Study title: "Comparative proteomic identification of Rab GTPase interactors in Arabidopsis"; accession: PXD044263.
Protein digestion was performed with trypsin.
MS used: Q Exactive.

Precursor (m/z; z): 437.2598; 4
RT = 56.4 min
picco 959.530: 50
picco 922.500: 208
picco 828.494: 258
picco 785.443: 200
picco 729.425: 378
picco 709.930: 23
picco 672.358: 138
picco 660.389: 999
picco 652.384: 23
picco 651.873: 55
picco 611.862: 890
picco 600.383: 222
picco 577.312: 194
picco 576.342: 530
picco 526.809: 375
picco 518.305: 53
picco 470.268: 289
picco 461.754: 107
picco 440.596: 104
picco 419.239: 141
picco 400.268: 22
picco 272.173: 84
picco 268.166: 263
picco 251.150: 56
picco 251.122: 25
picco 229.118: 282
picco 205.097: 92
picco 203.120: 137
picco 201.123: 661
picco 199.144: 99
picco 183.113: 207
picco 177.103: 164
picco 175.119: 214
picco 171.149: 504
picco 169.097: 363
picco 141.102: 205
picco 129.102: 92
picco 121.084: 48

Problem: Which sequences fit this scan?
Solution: VVEVPAVIHLNRPFR - almost certain

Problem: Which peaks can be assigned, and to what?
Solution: 175.12 [y1 +R] | 419.24 [y3 +PF] | 470.27 [y7 2+] | 526.81 [y8 2+ +I] | 576.34 [y9 2+ +V] | 611.86 [y10 2+ +A] | 660.39 [y11 2+ +P] | 440.60 [y11 3+] | 709.93 [y12 2+ +V] | 199.14 [b2 +VV] | 672.36 [y5-NH3] | 785.44 [y6-NH3] | 922.50 [y7-NH3] | 461.75 [y7-NH3 2+] | 651.87 [y11-NH3 2+] | 171.15 [a2] | 141.10 [internal PA-CO] | 169.10 [internal PA] | 201.12 [internal VE-CO] | 229.12 [internal VE] | 251.15 [internal IH] | 268.17 [internal VPA] | 518.31 [internal PAVIH]

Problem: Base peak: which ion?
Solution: The signal at m/z 660.389 corresponds to y11 2+, namely the last 11 residues (PAVIHLNRPFR), charge 2+.

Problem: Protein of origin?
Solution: Trafficking protein particle complex subunit 13 (AN1_LOCUS11328, A0A654F2Y3), residues 361 to 375 (not unique: other genes encoding it, 4).

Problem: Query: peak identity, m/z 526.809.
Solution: mz=526.809; ion=y8 2+; description=the last 8 residues (IHLNRPFR), charge 2+